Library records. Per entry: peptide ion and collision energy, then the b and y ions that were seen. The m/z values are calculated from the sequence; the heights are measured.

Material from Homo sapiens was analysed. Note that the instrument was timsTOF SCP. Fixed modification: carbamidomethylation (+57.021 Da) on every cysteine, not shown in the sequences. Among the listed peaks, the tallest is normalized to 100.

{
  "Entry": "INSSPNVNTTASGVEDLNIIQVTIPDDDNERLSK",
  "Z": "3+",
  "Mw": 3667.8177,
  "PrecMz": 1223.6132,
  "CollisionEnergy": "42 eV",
  "mass_to_charge": [1634.321,1501.749,1242.135,1188.549,1186.570,1099.569,1028.501,927.453,871.950,826.405,815.408,751.378,712.362,701.844,594.778,402.198,347.229],
  "i": [60,6,58,59,52,100,49,41,60,43,77,85,36,66,31,26,61],
  "ann": ["y30^2+","y13","y22^2+","y10","b12","y19^2+","b10","b9","y15^2+","b8","y14^2+","y13^2+","b7","y12^2+","y10^2+","b4","y3"]
}

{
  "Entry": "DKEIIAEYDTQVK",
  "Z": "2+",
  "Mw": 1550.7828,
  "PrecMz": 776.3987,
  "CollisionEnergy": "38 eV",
  "mass_to_charge": [1179.626,1066.542,953.457,753.378,670.377,486.256,475.287,374.240,244.129],
  "i": [50,100,40,65,17,35,85,48,45],
  "ann": ["y10","y9","y8","y6","b6","b4","y4","y3","b2"]
}

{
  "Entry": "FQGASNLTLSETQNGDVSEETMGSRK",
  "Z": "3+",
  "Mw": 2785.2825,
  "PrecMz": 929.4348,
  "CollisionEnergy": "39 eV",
  "mass_to_charge": [1256.085,1192.056,1034.976,1024.473,1019.516,984.452,932.484,927.910,884.394,819.873,808.398,718.352,705.320,679.356,605.268,578.308,404.193,333.156,276.134],
  "i": [75,42,51,41,60,60,41,54,62,86,53,50,100,37,50,70,66,81,71],
  "ann": ["y24^2+","y22^2+","y19^2+","y9","b10","y18^2+","b9","y17^2+","y16^2+","y15^2+","y7","b7","y13^2+","y6","b6","y5","b4","b3","b2"]
}

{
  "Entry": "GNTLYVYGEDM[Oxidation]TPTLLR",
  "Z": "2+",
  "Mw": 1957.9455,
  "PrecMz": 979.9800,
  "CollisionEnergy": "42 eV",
  "mass_to_charge": [1311.625,1112.490,1091.540,648.335,599.388,549.267,386.203],
  "i": [20,10,96,83,86,100,69],
  "ann": ["y11","b10","y9","b6","y5","b5","b4"]
}

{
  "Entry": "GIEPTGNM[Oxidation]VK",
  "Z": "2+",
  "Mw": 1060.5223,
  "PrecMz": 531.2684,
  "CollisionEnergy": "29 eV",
  "mass_to_charge": [891.424,762.381,665.329,564.281,555.277,507.260,393.217,300.155,246.181],
  "i": [96,100,73,55,68,16,75,52,85],
  "ann": ["y8","y7","y6","y5","b6","y4","y3","b3","y2"]
}

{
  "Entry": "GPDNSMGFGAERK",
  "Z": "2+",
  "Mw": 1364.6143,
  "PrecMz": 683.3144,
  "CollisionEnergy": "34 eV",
  "mass_to_charge": [1211.547,1096.520,982.477,934.372,895.445,764.405,707.383,602.224,560.315,503.294,471.183,432.257,384.151,303.214,270.108],
  "i": [19,24,27,18,31,100,53,25,22,38,17,33,33,26,37],
  "ann": ["y11","y10","y9","b10","y8","y7","y6","b6","y5","y4","b5","y3","b4","y2","b3"]
}

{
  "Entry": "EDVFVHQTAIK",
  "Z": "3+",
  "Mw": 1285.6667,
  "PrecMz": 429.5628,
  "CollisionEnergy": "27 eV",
  "mass_to_charge": [943.536,796.468,697.399,560.340,521.806,472.272,432.282,398.737,349.203,344.145,331.234,260.197],
  "i": [47,28,67,69,33,95,26,100,44,53,31,23],
  "ann": ["y8","y7","y6","y5","y9^2+","y8^2+","y4","y7^2+","y6^2+","b3","y3","y2"]
}

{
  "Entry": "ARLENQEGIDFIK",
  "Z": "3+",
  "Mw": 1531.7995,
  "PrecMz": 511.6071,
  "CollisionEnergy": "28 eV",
  "mass_to_charge": [1063.542,821.440,712.374,692.398,584.315,522.292,470.272],
  "i": [36,59,44,63,39,100,91],
  "ann": ["y9","y7","b6","y6","b5","y4","b4"]
}

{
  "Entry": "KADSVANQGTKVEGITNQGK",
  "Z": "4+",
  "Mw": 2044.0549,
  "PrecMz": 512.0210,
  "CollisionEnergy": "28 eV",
  "mass_to_charge": [1073.595,972.474,945.500,871.427,857.442,846.432,814.405,772.905,749.897,717.389,693.355,686.347,680.365,660.367,616.336,587.825,572.304,547.283,537.301,501.267,473.254,446.236,436.217,407.706,402.198,332.193,315.166],
  "i": [32,34,18,28,23,25,15,29,40,22,33,29,28,36,68,42,29,43,22,100,39,41,44,28,35,32,41],
  "ann": ["y10","b10","y9","b9","b17^2+","y8","b8","y15^2+","b15^2+","y7","b14^2+","b7","y13^2+","y6","y12^2+","y11^2+","b6","y5","y10^2+","b5","y9^2+","y4","b9^2+","b8^2+","b4","y3","b3"]
}

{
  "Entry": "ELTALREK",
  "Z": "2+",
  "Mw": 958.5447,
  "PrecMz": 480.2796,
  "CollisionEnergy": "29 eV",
  "mass_to_charge": [830.509,717.425,684.404,616.378,545.341,528.303,432.257,415.219],
  "i": [56,91,60,51,38,100,43,55],
  "ann": ["y7","y6","b6","y5","y4","b5","y3","b4"]
}

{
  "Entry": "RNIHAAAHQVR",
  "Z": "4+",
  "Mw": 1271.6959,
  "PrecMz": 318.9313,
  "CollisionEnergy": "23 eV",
  "mass_to_charge": [752.416,734.406,681.379,663.369,610.342,592.331,539.305,521.294,445.241,402.246,384.235,332.188,296.669,274.187,271.151,270.156,261.151],
  "i": [27,46,37,35,6,42,45,70,65,98,100,68,53,58,29,65,68],
  "ann": ["y7","b7","y6","b6","y5","b5","y4","b4","y8^2+","y3","b3","b6^2+","b5^2+","y2","b2","y4^2+","b4^2+"]
}

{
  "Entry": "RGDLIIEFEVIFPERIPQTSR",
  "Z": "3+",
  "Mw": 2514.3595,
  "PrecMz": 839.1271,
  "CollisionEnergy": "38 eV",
  "mass_to_charge": [1285.715,1172.631,986.538,964.536,944.520,797.452,701.394,586.819,542.299,442.241,399.229,329.157],
  "i": [33,28,41,65,51,100,38,55,62,41,54,56],
  "ann": ["b11","b10","y8","b16^2+","b8","b7","y6","b10^2+","y9^2+","b4","b7^2+","b3"]
}